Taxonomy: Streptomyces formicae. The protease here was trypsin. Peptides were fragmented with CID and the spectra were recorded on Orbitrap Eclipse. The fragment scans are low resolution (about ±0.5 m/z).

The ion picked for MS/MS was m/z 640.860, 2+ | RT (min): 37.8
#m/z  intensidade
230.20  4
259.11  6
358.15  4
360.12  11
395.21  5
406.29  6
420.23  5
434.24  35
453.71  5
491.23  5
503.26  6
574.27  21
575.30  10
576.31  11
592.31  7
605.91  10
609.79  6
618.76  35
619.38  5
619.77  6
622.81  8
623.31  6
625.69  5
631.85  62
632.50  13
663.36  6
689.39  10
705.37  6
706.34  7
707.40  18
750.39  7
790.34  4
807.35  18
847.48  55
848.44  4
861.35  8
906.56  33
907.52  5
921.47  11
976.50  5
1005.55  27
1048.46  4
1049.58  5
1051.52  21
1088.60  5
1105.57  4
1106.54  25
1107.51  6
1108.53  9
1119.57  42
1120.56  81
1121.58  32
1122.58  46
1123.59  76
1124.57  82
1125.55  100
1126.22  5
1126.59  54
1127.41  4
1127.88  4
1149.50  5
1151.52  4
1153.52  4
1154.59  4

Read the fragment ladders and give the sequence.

The precursor at m/z 640.860 with charge 2+ has a neutral mass of 1279.705 Da.

b series read N-terminus first; origin at a proton (1.007):
b1 434.24: +433.23 = E with the terminal +304.21
b2 491.23: +56.99 = G
b3 592.31: +101.08 = T
b4 663.36: +71.05 = A
b5 750.39: +87.03 = S
b6 807.35: +56.96 = G
b7 906.56: +99.21 = V
b8 1005.55: +98.99 = V
b9 1106.54: +100.99 = T
Mass difference, last b ion to MH+ minus H2O: 156.16 = R

The spectrum matches (+304.21)-EGTASGVVTR, whose calculated mass is 1279.706 Da.

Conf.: high
Labelled peaks:
- y2-NH3, 259.11
- y3-NH3, 358.15
- a1, 406.29
- b1, 434.24
- b2, 491.23
- b3-H2O, 574.27
- b3-H2O iso1, 575.30
- b3, 592.31
- p-H2O^2, 631.85
- b4, 663.36
- y7, 689.39
- b5, 750.39
- b6, 807.35
- y9, 847.48
- y9 iso1, 848.44
- b7, 906.56
- b7 iso1, 907.52
- b8, 1005.55
- b9-H2O, 1088.60
- b9, 1106.54
- b9 iso1, 1107.51